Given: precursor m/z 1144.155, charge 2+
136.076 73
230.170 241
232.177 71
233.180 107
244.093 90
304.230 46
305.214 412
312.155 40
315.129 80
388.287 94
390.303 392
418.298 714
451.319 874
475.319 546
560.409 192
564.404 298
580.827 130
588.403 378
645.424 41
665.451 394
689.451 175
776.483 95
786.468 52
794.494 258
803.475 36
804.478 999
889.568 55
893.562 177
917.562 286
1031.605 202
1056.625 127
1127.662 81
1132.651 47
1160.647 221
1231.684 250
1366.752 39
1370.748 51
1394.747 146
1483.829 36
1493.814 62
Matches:
  (tmtpro)-LGLTDINEAYVETLK(tmtpro) - 99%
Calculated monoisotopic mass: 2286.2968 Da
Cleavages seen: 14 of 14
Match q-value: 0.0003
Protein match: Cysteine protease ATG4B (Atg4b, A0A0G2QC33)
Protein positions: 230-244
Species: Rattus norvegicus
Neutral mass: 2286.295 Da
Residues the ladder does not order: none
Matched peaks:
136.076 73 imm(Y)
230.170 241 ?
232.177 71 ?
233.180 107 ?
244.093 90 internal NE
304.230 46 ?
305.214 412 tag ion
312.155 40 ?
315.129 80 internal NEA
388.287 94 ?
390.303 392 a1
418.298 714 b1
451.319 874 y1
475.319 546 b2
560.409 192 a3
564.404 298 y2
580.827 130 ?
588.403 378 b3
645.424 41 ?
665.451 394 y3
689.451 175 b4
776.483 95 y4-H2O
786.468 52 b5-H2O
794.494 258 y4
803.475 36 ?
804.478 999 b5
889.568 55 a6
893.562 177 y5
917.562 286 b6
1031.605 202 b7
1056.625 127 y6
1127.662 81 y7
1132.651 47 a8
1160.647 221 b8
1231.684 250 b9
1366.752 39 a10
1370.748 51 y9
1394.747 146 b10
1483.829 36 y10
1493.814 62 b11

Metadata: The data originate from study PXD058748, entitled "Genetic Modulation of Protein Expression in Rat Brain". The sample is from Rattus norvegicus. Conditions of this sample: material: whole brain. Peptides were produced with trypsin as the protease. Fragmentation by HCD; spectra measured on Orbitrap Fusion.